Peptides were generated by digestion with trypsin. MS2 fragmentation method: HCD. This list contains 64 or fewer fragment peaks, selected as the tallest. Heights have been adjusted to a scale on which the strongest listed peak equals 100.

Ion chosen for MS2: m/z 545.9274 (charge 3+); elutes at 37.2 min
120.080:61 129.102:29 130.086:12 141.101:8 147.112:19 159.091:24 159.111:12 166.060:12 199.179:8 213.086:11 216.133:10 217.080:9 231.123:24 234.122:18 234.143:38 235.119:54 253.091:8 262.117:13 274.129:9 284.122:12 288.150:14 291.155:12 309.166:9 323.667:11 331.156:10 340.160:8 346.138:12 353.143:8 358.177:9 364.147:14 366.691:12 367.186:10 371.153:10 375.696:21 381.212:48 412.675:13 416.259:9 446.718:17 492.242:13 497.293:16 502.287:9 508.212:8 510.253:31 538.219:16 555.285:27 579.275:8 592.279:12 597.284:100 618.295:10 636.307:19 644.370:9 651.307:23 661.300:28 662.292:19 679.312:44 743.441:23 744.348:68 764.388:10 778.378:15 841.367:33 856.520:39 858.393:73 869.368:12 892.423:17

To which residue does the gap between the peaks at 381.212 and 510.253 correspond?
A gap of 129.041 fits glutamate (E), residue mass 129.043.

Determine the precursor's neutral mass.
1634.760 Da, found by subtracting 1.00728 from the m/z and multiplying the difference by 3.

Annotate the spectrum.
147.112 y1; 234.143 y2; 381.212 y3; 510.253 y4; 597.284 y5; 744.348 y6; 858.393 y7; 309.166 b2; 592.279 b5; 679.312 b6; 340.160 b6^2; 778.378 b7; 892.423 b8; 446.718 b8^2; 129.102 y1-H2O; 130.086 y1-NH3; 216.133 y2-H2O; 492.242 y4-H2O; 579.275 y5-H2O; 841.367 y7-NH3; 291.155 b2-H2O; 661.300 b6-H2O; 662.292 b6-NH3; 331.156 b6-H2O^2; 213.086 internal-PD; 217.080 internal-SE; 234.122 internal-NF-CO; 235.119 internal-HP; 262.117 internal-NF; 284.122 internal-PDA; 346.138 internal-FSE-H2O; 364.147 internal-FSE; 371.153 internal-PDAS; 120.080 imm. F

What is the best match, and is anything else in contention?
[+43.0058]-KHPDASVNFSEFSK
P(correct): 0.99